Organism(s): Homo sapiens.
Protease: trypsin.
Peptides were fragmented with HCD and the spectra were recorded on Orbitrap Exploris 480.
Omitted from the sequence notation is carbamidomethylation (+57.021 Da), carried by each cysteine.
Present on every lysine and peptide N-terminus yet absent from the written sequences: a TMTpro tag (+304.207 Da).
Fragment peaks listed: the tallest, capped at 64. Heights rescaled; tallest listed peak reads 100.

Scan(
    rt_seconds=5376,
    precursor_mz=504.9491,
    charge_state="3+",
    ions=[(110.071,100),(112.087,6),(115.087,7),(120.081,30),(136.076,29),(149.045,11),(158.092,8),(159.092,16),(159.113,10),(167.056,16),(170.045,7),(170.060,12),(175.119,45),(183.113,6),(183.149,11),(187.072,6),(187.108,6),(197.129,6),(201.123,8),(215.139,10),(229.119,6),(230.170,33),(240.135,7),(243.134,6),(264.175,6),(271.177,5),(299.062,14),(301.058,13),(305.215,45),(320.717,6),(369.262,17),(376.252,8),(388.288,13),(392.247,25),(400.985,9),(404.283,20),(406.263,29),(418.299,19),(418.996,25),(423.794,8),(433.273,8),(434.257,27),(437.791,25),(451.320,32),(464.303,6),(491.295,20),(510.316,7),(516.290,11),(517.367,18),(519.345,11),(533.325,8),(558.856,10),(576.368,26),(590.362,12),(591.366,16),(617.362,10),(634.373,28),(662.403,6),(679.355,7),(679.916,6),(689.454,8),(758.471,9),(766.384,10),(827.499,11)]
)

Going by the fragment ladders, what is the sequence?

With a charge of 3+, the precursor at m/z 504.9491 amounts to 1511.825 Da as a neutral molecule.

Reading the y ions from the C-terminus, with water plus a proton (19.018) as the start:
y1 175.119: +156.101 = R
y? 516.290: +341.171 = an unassigned stretch
y? 679.355: +163.065 = Y
y? 766.384: +87.029 = S
Whole peptide (MH+) minus the last y ion: 746.45 = an unassigned stretch

b ions: N-terminus first, starting mass one proton (1.007):
b1 406.263: +405.256 = T with the terminal +304.21
b2 519.345: +113.082 = L/I
b3 634.373: +115.028 = D

Given the precursor mass, the b ion at 634.373 and the y ion at 766.384 break bonds that are 113.08 apart: L/I

The steps fix TLDLSY<gap 341.171>R, where a mass stands for residues that they leave open. I and L are not distinguished.

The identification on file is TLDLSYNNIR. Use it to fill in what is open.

341.171 = NNI (calculated 341.170)
Peptide mass: 1511.827 Da (calculated).

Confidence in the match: 0.99
Assigned peaks:
  112.087 imm. R-NH3
  136.076 imm. Y
  158.092 y1-NH3
  175.119 y1
  271.177 y2-NH3
  305.215 whole tag
  406.263 b1
  516.290 y4
  519.345 b2
  634.373 b3
  679.355 y5
  766.384 y6